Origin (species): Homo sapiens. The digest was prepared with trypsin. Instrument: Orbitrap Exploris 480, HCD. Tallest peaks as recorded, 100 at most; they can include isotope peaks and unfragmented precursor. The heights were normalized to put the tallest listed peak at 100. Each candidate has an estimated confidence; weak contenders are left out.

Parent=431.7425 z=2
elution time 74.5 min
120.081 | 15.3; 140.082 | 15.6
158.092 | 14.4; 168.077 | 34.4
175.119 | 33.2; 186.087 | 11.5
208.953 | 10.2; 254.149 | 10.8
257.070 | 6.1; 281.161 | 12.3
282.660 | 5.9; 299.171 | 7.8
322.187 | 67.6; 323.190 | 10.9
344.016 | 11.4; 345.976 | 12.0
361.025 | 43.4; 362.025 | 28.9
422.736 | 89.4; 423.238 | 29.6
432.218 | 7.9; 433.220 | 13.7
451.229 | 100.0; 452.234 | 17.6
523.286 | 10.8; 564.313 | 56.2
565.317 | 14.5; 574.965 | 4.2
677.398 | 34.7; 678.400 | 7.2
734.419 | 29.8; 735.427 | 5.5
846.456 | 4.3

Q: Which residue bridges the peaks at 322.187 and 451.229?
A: Observed 129.042, residue mass 129.043, matched to glutamate (E).

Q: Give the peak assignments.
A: 175.12 [y1+ +R] | 322.19 [y2+ +F] | 451.23 [y3+ +E] | 564.31 [y4+ +I] | 282.66 [y4++] | 677.40 [y5+ +L] | 734.42 [y6+ +G] | 186.09 [b2+ +QG] | 299.17 [b3+ +L] | 433.22 [y3-H2O+] | 168.08 [b2-H2O+] | 281.16 [b3-H2O+] | 523.29 [b5-H2O+] | 158.09 [a2+] | 422.74 [p-H2O++] | 120.08 [F immonium] | 323.19 [y2+ iso1] | 423.24 [p-H2O++ iso1] | 452.23 [y3+ iso1] | 565.32 [y4+ iso1] | 678.40 [y5+ iso1] | 735.43 [y6+ iso1]

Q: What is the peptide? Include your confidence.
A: QGLIEFR (high, 99%)

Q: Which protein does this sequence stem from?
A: Transcriptional regulator protein Pur-beta (PURB, Q96QR8), residues 177 to 183; the same sequence is also encoded elsewhere (other genes: 1).

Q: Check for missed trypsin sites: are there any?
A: Missed sites: 0.

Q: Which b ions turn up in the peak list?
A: b2 and b3.